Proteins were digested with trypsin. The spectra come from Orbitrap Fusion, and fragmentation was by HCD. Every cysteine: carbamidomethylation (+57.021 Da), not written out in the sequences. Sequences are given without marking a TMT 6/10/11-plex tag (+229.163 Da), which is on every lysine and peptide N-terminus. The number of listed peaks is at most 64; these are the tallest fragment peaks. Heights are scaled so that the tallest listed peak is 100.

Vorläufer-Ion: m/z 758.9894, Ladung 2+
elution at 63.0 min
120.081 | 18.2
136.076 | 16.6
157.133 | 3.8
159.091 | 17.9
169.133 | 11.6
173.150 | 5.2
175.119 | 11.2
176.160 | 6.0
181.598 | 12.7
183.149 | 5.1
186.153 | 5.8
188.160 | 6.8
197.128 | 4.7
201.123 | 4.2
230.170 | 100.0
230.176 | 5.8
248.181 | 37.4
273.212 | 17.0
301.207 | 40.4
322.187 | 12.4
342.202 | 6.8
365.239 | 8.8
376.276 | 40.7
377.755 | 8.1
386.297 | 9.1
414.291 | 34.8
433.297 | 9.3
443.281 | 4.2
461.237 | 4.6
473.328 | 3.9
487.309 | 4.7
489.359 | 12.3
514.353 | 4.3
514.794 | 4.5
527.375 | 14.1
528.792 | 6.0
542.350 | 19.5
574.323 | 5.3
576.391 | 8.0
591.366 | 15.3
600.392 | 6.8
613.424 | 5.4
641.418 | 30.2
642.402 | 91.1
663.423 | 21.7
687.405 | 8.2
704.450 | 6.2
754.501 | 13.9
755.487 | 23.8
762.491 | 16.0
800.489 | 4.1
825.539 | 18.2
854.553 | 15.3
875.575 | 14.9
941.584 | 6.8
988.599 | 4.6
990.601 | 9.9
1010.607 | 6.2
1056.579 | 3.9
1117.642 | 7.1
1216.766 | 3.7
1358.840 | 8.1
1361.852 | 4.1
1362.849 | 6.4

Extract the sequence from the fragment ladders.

Neutral mass 1515.964 Da (precursor m/z 758.9894, 2+).

The y ladder begins at 19.018 (water plus a proton) and is read from the C-terminus:
y1 376.276: +357.258 = K(+229.16)
y2 489.359: +113.083 = L/I
y3 576.391: +87.032 = S
y4 663.423: +87.032 = S
y5 762.491: +99.068 = V
y6 875.575: +113.084 = L/I
y7 990.601: +115.026 = D
y9 1216.766: +226.165 = tentatively L/I + L/I
MH+ minus the last y ion: 300.21 = A with the terminal +229.16

b series, reading in from the N-terminus, initial value a proton (1.007):
b1 301.207: +300.200 = A with the terminal +229.16
b2 414.291: +113.084 = L/I
b3 527.375: +113.084 = L/I
b4 642.402: +115.027 = D
b5 755.487: +113.085 = L/I
b6 854.553: +99.066 = V
b7 941.584: +87.031 = S
MH+ - H2O - last b ion: 557.38 = residues not identified by this step

The peptide assignment is ALLDIVSSLK, for which the calculated mass is 1515.964 Da. The ladders do not distinguish L from I.

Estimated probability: 0.99
Assignments: 376.276 = y1 | 489.359 = y2 | 576.391 = y3 | 663.423 = y4 | 762.491 = y5 | 875.575 = y6 | 990.601 = y7 | 1216.766 = y9 | 301.207 = b1 | 414.291 = b2 | 527.375 = b3 | 642.402 = b4 | 755.487 = b5 | 854.553 = b6 | 941.584 = b7 | 1010.607 = b8-H2O | 273.212 = a1 | 386.297 = a2 | 201.123 = int. SL | 342.202 = int. LLD | 230.170 = tag ion